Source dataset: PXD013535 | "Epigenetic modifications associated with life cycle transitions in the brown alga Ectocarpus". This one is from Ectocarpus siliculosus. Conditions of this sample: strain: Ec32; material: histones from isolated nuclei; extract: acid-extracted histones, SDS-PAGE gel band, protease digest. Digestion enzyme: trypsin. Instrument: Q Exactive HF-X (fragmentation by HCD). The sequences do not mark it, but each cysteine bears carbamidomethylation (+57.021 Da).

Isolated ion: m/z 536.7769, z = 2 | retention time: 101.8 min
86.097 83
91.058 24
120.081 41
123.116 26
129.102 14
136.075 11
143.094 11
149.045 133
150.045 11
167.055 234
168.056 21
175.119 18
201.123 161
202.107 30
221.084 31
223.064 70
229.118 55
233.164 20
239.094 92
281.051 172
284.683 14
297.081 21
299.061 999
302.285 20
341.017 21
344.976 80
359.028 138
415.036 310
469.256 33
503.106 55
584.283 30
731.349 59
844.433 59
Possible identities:
1. DILFDFFR | 99%
Modified residues: none; Chemical formula: C53H73N11O13; Bonds covered: 5 of 7; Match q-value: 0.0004; Source protein: Non-canonical E2 ubiquitin-conjugating enzyme C-terminal domain-containing protein (Esi_0003_0216, D7FW41); Position in protein: 520-527; Taxon: Ectocarpus siliculosus; Precursor neutral mass: 1071.539 Da
Peak labels: 175.119 is y1, 469.256 is y3, 584.283 is y4, 731.349 is y5, 844.433 is y6, 229.118 is b2, 201.123 is a2, 86.097 is imm(L/I), 120.081 is imm(F)